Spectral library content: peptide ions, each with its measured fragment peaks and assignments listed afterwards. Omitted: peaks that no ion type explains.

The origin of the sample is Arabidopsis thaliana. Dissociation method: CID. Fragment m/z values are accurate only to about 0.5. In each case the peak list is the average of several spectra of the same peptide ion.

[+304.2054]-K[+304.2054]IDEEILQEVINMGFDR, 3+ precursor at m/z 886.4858
{483.23, 74} (b3^2+), {494.19, 25} (y4)
{547.99, 17} (b4^2+), {612.51, 82} (b5^2+)
{625.24, 18} (y5), {668.89, 80} (b6^2+)
{725.46, 56} (b7^2+), {739.29, 63} (y6)
{740.36, 17} (y6 isotope), {789.74, 79} (b8^2+)
{852.31, 69} (y7), {854.29, 100} (b9^2+)
{903.48, 45} (b10^2+), {951.41, 51} (y8)
{952.42, 29} (y8 isotope), {960.04, 32} (b11^2+)
{965.65, 17} (b3), {1017.28, 67} (b12^2+)
{1080.52, 49} (y9), {1081.61, 17} (y9 isotope)
{1082.81, 46} (b13^2+), {1111.27, 33} (b14^2+)
{1191.52, 18} (y10-NH3), {1208.46, 32} (y10)
{1242.38, 25} (b16^2+), {1321.64, 28} (y11)
Probability: 99%